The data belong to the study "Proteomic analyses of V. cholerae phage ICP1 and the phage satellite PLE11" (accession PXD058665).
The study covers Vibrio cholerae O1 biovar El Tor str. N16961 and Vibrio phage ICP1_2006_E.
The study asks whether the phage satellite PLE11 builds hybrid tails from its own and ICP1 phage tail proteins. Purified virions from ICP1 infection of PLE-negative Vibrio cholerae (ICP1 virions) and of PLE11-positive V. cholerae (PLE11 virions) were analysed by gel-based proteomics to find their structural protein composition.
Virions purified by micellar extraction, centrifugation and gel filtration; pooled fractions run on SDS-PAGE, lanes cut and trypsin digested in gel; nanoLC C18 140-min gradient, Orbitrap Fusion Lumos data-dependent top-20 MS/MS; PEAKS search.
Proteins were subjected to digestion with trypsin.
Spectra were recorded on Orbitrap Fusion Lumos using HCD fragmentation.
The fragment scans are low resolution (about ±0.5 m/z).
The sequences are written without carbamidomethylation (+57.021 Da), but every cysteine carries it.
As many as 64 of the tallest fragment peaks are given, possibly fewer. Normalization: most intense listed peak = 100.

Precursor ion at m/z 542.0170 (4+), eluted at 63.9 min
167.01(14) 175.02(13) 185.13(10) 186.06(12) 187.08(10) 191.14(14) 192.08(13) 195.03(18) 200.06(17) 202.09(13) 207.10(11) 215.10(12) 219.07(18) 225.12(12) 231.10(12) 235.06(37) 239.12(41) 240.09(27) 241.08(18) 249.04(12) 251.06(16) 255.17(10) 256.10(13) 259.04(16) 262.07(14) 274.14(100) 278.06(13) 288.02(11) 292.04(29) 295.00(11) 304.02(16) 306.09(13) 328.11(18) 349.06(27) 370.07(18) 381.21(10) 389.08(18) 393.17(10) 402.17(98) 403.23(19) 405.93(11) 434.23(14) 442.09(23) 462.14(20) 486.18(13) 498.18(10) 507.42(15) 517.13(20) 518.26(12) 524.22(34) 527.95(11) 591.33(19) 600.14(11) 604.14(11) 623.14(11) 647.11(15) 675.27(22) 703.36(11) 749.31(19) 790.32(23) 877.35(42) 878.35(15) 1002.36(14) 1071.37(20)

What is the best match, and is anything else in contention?
M(ox)SNIEEFVQGHSSSVDVRK, probability 99%

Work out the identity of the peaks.
y3 402.17
y4 517.13
y4++ 259.04
y6 703.36
y7 790.32
y8 877.35
y10 1071.37
y11++ 600.14
b2 235.06
b3 349.06
b4 462.14
y3 13C 403.23
y8 13C 878.35